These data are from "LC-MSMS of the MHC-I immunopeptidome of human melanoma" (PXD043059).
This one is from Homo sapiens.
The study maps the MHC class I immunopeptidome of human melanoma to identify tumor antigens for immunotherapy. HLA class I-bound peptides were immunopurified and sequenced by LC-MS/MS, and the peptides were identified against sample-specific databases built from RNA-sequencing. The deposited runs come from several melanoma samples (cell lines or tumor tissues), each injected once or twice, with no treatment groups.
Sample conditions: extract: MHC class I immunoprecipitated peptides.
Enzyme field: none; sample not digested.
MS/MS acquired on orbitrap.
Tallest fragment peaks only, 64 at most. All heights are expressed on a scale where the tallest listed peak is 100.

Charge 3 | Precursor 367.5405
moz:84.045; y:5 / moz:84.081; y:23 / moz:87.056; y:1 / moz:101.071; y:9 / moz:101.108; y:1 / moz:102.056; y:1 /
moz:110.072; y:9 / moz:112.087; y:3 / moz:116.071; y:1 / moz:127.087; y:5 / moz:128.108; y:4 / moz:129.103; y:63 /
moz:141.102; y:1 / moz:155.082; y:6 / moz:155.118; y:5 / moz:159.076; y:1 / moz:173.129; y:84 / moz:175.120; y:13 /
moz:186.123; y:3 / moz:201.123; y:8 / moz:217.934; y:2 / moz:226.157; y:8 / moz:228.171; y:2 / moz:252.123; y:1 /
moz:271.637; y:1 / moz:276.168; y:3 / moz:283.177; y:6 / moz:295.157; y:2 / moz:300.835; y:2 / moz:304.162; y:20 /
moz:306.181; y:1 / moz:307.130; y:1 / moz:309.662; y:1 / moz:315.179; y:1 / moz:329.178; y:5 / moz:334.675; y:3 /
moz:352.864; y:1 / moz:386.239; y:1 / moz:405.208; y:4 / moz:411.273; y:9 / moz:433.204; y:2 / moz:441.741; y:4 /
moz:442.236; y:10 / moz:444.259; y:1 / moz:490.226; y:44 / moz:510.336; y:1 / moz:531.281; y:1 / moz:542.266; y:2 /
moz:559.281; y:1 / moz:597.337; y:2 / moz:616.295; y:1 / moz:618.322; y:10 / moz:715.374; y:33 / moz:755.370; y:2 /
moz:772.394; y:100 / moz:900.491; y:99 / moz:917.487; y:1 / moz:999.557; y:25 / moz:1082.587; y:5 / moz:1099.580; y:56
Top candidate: TVKGPKGEER
ID confidence: 99%
Other contenders: none
PTMs: none | Molecular formula: C46H81N15O16 | Calculated monoisotopic mass: 1099.5986 Da | Matched intensity: 73% | Bonds covered: 9 of 9 | Measured neutral mass: 1099.600 Da | Residues whose order the peaks leave open: none
Explained peaks: E-H2O immonium = 84.05, K-NH3 immonium = 84.08, K immonium = 101.11, E immonium = 102.06, R-NH3 immonium = 112.09, internal GP-CO = 127.09, internal GP = 155.08, a2 = 173.13, y1 = 175.12, internal KG = 186.12, b2 = 201.12, internal PK = 226.16, internal VK = 228.17, internal KGP = 283.18, y8^3+ = 300.84, y2 = 304.16, y5^2+ = 309.66, b4 = 386.24, internal KGPK = 411.27, y3 = 433.20, y8-H2O^2+ = 441.74, y8-NH3^2+ = 442.24, y4 = 490.23, y5 = 618.32, y6 = 715.37, y7-NH3 = 755.37, y7 = 772.39, y8 = 900.49, y9 = 999.56